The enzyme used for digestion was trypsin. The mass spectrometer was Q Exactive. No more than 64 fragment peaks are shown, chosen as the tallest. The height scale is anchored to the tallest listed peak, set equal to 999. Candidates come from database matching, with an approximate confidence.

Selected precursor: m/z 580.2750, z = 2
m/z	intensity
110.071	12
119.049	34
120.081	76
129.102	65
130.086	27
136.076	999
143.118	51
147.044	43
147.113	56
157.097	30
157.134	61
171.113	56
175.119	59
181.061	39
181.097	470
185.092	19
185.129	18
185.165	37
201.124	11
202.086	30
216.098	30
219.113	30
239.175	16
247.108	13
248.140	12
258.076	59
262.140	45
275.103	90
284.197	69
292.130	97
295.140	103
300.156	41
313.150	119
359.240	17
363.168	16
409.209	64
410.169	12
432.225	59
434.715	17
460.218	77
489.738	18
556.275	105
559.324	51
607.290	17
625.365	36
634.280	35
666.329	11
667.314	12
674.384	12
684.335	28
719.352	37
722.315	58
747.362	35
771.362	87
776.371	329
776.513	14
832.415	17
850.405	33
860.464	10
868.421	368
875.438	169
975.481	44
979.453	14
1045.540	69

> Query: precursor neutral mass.
1158.535 Da, calculated as (m/z − 1.00728) × 2.

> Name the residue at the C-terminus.
Lysine, written K.

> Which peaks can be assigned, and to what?
147.113: y1
262.140: y2
409.209: y3
556.275: y4
684.335: y5
771.362: y6
868.421: y7
434.715: y7^2
292.130: b2
129.102: y1-H2O
130.086: y1-NH3
666.329: y5-H2O
667.314: y5-NH3
850.405: y7-H2O
979.453: y8-NH3
489.738: y8-H2O^2
275.103: b2-NH3
157.097: internal PS-CO
185.092: internal PS
216.098: internal SQ
295.140: internal QPS-H2O
313.150: internal QPS
363.168: internal SQF
410.169: internal FFD
460.218: internal PSQF
607.290: internal PSQFF
722.315: internal PSQFFD
120.081: Imm-F
136.076: Imm-Y

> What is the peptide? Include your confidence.
YQPSQFFDK
Estimated confidence: almost certain, 99%
Apparently also in the isolation window: AIDLIDEAGSR [z=2] - y1 175.119, b2 185.129, b3 300.156, y6 634.280, y7 747.362, y9 975.481